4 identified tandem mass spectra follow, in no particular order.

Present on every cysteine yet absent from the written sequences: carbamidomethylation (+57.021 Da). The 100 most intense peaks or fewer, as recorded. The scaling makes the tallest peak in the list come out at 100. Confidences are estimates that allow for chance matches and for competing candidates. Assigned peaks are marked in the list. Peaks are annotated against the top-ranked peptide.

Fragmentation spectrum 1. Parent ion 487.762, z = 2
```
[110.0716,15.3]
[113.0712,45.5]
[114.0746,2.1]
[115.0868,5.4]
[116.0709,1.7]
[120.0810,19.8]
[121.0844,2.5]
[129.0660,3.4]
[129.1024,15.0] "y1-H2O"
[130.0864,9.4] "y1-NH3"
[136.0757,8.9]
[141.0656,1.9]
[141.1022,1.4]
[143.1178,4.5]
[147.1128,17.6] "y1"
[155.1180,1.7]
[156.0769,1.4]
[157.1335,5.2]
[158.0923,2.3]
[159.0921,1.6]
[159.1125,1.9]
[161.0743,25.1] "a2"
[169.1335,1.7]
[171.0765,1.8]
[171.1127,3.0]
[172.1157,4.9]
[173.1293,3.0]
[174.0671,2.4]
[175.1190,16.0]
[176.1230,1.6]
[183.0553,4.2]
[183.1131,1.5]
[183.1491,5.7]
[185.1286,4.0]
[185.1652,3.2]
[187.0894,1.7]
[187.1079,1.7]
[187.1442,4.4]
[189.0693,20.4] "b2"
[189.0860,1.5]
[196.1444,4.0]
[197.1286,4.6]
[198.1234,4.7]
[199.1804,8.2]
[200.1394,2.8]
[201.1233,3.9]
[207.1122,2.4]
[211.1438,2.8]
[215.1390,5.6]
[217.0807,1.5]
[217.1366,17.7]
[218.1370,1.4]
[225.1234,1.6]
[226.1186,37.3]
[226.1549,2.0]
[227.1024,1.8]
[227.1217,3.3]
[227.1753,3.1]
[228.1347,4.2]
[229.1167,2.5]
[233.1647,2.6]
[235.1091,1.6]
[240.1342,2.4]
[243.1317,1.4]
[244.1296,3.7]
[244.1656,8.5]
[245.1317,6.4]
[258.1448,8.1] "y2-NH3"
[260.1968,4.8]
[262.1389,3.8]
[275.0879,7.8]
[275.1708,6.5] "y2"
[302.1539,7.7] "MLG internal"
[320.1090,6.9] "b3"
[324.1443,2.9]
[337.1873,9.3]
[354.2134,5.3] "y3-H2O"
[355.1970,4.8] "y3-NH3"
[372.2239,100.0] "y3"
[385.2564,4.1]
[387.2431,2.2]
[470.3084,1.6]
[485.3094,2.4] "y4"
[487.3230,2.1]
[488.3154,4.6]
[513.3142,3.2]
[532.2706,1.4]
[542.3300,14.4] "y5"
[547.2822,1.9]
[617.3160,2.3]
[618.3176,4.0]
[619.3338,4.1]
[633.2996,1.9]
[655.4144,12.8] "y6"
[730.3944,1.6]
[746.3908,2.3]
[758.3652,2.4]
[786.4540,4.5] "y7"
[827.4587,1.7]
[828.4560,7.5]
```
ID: GMMLGIPQK, 0.99

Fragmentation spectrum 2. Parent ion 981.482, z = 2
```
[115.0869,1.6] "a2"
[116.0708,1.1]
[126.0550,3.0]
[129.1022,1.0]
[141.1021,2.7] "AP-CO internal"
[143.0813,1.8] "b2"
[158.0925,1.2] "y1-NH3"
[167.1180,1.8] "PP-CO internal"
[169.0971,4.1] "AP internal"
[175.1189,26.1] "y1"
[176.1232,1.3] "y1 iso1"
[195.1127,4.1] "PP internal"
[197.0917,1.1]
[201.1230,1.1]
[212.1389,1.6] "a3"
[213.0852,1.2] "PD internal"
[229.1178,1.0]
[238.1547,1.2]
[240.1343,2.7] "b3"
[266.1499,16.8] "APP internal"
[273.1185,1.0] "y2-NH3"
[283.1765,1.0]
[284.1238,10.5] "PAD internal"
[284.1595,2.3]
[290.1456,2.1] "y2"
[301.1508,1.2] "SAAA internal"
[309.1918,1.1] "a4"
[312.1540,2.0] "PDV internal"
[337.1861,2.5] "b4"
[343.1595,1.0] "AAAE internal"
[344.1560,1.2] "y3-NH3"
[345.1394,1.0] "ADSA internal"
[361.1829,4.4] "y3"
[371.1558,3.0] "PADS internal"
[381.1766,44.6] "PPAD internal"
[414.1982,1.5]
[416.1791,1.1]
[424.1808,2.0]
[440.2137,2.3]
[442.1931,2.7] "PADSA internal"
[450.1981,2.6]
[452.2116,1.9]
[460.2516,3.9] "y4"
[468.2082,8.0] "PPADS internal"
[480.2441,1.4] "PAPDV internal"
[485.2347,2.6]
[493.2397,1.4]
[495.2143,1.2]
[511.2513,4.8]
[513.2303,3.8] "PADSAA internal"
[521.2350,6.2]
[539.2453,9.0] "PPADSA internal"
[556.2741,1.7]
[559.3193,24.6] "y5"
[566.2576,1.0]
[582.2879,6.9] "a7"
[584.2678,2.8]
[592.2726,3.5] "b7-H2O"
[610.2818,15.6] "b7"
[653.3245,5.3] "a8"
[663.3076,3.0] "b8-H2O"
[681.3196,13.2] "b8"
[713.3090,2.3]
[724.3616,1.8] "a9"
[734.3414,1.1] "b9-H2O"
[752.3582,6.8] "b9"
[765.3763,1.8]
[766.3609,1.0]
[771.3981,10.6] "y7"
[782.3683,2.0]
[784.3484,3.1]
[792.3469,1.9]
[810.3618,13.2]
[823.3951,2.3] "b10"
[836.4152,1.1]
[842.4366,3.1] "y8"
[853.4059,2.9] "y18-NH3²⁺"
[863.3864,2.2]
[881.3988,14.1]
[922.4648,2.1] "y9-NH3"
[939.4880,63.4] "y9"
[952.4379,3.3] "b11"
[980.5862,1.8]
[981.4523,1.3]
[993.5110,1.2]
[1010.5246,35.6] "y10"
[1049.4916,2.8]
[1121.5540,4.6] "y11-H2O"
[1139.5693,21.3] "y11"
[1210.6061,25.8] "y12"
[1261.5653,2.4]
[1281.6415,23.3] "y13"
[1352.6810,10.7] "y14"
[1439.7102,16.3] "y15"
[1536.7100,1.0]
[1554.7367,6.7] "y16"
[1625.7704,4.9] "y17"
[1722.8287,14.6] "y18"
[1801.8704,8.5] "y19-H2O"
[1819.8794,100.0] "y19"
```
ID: AAPPADSAAAEAPAPDVVADR, 0.99

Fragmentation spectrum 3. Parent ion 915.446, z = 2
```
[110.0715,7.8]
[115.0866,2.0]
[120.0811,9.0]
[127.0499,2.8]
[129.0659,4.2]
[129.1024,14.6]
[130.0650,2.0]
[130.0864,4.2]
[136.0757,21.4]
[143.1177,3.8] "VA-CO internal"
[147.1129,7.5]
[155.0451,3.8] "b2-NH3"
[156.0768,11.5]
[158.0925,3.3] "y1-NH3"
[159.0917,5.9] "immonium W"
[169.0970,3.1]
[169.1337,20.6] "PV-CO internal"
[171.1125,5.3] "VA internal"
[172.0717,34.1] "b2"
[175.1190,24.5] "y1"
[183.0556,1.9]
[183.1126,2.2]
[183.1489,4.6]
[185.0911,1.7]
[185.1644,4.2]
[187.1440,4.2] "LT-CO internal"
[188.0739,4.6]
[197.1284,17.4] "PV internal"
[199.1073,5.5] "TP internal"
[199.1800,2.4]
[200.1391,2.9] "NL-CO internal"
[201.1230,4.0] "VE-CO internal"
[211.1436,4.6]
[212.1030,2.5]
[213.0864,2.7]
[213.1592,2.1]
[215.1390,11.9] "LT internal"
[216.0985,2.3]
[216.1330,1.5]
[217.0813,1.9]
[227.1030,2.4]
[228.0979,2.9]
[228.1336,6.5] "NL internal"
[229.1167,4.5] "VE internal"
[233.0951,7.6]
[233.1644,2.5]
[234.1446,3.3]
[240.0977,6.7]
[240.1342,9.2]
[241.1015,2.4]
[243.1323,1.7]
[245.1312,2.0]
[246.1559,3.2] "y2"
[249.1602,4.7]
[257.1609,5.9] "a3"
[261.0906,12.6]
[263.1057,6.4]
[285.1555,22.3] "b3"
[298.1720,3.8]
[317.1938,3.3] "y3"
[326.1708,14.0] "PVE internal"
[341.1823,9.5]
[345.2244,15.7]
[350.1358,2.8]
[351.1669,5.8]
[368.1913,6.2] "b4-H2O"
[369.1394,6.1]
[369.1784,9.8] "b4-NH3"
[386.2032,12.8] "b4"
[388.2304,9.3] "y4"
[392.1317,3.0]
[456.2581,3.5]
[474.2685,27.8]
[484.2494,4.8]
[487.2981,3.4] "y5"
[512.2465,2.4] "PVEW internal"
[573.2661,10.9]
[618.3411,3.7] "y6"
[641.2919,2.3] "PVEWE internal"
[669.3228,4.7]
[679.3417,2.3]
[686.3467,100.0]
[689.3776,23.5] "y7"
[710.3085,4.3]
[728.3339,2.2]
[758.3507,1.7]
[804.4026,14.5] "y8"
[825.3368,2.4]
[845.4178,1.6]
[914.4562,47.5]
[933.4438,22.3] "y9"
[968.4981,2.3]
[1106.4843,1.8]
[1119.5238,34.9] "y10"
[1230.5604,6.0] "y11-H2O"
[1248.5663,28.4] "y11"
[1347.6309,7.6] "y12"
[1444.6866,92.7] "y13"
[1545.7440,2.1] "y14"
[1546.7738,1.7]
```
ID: GNLTPVEWEDAMVAAAR, 0.99

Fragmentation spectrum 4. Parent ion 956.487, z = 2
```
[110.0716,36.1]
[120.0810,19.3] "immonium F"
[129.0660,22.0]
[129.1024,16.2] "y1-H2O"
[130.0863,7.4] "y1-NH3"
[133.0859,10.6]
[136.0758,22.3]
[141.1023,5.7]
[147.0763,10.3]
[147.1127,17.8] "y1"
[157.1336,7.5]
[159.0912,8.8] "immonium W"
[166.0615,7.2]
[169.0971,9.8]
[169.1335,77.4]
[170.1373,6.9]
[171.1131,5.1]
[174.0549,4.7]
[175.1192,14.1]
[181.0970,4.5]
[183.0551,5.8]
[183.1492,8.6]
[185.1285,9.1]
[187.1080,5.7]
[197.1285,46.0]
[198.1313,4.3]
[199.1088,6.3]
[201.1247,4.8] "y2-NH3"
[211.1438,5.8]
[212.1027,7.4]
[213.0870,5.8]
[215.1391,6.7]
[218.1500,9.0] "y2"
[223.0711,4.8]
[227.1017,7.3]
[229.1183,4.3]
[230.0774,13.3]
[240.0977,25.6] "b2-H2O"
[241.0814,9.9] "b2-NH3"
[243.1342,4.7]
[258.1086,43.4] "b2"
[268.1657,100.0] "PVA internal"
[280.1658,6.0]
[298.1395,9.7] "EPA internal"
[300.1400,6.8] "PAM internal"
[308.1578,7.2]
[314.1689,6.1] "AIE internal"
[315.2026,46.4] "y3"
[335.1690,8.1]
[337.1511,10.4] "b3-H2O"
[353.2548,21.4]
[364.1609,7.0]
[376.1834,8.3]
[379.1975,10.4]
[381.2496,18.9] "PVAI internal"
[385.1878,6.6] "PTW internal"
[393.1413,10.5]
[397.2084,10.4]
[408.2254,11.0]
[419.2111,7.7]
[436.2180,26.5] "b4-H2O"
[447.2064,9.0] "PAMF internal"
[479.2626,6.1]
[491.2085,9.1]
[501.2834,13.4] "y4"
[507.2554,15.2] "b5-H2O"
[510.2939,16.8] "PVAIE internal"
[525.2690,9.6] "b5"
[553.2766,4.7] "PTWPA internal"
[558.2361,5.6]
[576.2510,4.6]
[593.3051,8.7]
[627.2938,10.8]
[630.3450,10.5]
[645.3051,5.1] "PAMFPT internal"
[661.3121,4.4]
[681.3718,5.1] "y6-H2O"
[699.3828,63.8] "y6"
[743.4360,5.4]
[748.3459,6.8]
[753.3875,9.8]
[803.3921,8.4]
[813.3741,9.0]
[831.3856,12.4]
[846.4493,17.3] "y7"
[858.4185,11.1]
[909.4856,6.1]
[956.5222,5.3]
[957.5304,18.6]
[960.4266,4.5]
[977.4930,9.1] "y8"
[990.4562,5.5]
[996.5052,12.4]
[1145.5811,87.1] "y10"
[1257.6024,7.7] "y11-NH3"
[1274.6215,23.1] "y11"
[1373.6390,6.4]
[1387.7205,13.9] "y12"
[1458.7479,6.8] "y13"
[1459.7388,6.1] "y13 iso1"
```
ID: EQPVAIEPAMFPTWPAK, 0.99

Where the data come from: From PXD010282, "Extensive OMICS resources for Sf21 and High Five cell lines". Species listed for the study: Spodoptera frugiperda and Trichoplusia ni. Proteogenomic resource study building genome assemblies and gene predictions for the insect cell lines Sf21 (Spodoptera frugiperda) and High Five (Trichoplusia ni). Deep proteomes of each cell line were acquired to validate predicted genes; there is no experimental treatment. The proteins had been digested by trypsin. These are deconvoluted peaks, so an ion of higher charge, the precursor included, can appear at its 1+ m/z.